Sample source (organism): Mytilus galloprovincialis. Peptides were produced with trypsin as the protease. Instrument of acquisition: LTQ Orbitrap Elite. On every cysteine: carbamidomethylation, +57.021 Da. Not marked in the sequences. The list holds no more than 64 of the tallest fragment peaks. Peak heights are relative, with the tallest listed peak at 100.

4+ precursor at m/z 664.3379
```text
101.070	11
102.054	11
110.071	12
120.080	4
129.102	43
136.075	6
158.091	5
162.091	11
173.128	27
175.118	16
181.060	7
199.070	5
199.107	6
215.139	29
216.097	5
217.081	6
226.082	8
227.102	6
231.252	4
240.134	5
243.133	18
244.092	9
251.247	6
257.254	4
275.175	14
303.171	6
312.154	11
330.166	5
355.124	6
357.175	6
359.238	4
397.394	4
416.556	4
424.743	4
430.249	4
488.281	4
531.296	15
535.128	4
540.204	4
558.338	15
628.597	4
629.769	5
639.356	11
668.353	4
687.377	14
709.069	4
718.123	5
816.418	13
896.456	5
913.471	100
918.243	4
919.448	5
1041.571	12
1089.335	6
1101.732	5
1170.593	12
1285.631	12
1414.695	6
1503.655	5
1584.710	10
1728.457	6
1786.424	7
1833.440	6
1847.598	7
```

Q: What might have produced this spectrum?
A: {"LESLQNEADKLQDEKPEEAQAIR": 0.99}

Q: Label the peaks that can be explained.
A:
175.12 → y1
359.24 → y3
558.34 → y5
687.38 → y6
816.42 → y7
913.47 → y8
1041.57 → y9
1285.63 → y11
243.13 → b2
330.17 → b3
158.09 → y1-NH3
312.15 → b3-H2O
215.14 → a2
199.07 → int(ES-H2O)
199.11 → int(PE-CO)
216.10 → int(NE-CO)
217.08 → int(ES)
226.08 → int(NE-H2O)
227.10 → int(PE)
244.09 → int(NE)
357.18 → int(LQD)
101.07 → Q immonium
102.05 → E immonium

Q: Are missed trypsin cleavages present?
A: After K10; 1 in total.

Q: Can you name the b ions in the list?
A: b2 and b3.

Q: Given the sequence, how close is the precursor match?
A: Using the theoretical m/z of 664.3372, one obtains an error of +1.1 ppm.